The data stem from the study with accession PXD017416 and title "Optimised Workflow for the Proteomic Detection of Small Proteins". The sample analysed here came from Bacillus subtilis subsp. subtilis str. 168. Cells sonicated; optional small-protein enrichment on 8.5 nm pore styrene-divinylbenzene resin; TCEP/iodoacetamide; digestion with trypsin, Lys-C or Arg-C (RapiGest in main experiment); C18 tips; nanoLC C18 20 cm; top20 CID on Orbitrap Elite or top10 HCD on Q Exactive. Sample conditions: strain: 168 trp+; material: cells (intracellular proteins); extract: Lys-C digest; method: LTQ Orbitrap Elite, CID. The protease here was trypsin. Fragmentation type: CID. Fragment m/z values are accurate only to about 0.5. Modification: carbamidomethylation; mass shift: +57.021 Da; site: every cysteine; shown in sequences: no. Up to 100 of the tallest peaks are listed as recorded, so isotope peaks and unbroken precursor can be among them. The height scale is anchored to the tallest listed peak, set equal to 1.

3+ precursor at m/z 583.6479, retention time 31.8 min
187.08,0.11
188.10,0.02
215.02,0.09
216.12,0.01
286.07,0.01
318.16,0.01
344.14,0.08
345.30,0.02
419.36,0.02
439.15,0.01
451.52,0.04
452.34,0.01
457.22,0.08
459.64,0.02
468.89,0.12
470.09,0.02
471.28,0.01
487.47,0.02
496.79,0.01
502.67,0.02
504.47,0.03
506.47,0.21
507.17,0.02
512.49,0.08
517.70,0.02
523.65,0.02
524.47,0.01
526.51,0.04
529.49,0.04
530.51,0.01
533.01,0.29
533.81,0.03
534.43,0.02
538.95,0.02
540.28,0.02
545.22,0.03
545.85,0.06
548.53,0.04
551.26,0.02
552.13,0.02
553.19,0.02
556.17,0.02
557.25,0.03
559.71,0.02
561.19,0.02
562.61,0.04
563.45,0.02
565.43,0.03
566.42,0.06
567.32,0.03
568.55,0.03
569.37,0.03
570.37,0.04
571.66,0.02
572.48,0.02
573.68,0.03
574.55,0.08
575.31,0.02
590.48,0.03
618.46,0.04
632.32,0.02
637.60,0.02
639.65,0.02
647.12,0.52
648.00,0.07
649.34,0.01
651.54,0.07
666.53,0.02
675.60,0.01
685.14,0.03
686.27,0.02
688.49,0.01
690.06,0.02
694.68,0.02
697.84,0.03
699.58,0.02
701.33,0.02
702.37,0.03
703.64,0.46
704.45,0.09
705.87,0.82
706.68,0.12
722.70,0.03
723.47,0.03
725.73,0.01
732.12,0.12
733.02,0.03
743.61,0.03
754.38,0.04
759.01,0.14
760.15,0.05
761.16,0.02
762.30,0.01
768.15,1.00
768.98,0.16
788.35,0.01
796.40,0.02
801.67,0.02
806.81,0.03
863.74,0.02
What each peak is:
* 533.01 = y8^2
* 590.48 = y9^2
* 647.12 = y10^2
* 703.64 = y11^2
* 768.15 = y12^2
* 215.02 = b2
* 344.14 = b3
* 457.22 = b4
* 570.37 = b5
* 759.01 = y12-H2O^2
* 506.47 = y12-H2O^3
* 187.08 = a2
First choice: DVELLDYRIQSNRK (prob. 99%)
Theoretical neutral mass: 1747.9217 Da; Explained intensity: 46%; Backbone bonds with an ion: 5 of 13; From protein: 2-isopropylmalate synthase (leuA, P94565); Precursor neutral mass: 1747.922 Da